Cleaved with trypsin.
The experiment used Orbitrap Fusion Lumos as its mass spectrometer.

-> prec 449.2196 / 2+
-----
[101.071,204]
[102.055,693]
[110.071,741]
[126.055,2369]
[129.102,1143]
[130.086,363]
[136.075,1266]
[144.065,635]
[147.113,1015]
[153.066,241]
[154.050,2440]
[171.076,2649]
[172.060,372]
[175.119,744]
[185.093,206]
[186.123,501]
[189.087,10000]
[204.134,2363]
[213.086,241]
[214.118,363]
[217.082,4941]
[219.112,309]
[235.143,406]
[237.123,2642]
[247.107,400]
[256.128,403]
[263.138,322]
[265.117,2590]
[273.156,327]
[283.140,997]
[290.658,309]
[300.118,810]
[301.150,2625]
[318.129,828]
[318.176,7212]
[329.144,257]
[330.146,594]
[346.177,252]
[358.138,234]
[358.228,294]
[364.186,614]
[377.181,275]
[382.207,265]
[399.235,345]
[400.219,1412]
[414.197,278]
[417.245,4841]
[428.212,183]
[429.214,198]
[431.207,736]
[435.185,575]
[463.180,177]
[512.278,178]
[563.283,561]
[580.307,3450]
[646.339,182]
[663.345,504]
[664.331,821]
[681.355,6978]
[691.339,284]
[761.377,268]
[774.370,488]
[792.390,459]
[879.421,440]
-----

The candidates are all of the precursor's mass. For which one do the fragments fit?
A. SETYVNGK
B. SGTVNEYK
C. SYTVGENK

A, that is, SETYVNGK.

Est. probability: 0.99
What each peak is:
189.087  a2
318.176  y3
681.355  y6
217.082  b2
417.245  y4
580.307  y5
237.123  int. TY-CO
301.150  y3-NH3
265.117  int. TY
204.134  y2
400.219  y4-NH3
136.075  Imm-Y
129.102  y1-H2O
147.113  y1
318.129  b3
664.331  y6-NH3
300.118  b3-H2O
102.055  Imm-E
364.186  int. TYV
563.283  y5-NH3
663.345  y6-H2O
186.123  y2-H2O
792.390  y7-H2O
235.143  int. YV-CO
247.107  int. TY-H2O
130.086  y1-NH3
214.118  int. VN
399.235  y4-H2O
263.138  int. YV
290.658  y5^2
377.181  int. YVN
346.177  int. TYV-H2O
463.180  b4-H2O